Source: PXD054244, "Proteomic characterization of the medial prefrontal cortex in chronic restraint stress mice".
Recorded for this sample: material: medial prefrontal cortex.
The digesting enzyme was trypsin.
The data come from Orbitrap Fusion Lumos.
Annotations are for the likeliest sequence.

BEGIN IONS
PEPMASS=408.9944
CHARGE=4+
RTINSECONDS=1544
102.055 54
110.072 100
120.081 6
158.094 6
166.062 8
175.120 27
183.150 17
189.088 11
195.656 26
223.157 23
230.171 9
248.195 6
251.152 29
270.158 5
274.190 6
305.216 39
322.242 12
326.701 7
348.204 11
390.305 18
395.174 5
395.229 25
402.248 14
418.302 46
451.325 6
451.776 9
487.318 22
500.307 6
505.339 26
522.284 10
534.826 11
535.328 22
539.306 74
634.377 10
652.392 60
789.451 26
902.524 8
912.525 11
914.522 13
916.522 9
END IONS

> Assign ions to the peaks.
  110.072 imm H
  539.306 y4
  652.392 y5
  102.055 imm E
  418.302 b1
  305.216 cleaved tag
  251.152 int LH
  175.120 y1
  789.451 y6
  505.339 b2
  395.229 y6++
  223.157 int LH-CO
  487.318 b2-H2O
  390.305 a1
  402.248 y3
  348.204 int PLH
  634.377 b3
  522.284 y4-NH3
  451.776 y7++
  326.701 y5++
  274.190 y2
  158.094 y1-NH3
  270.158 y4++

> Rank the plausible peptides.
(+304.21)-ISEPLHIHQVR
Confidence: 0.99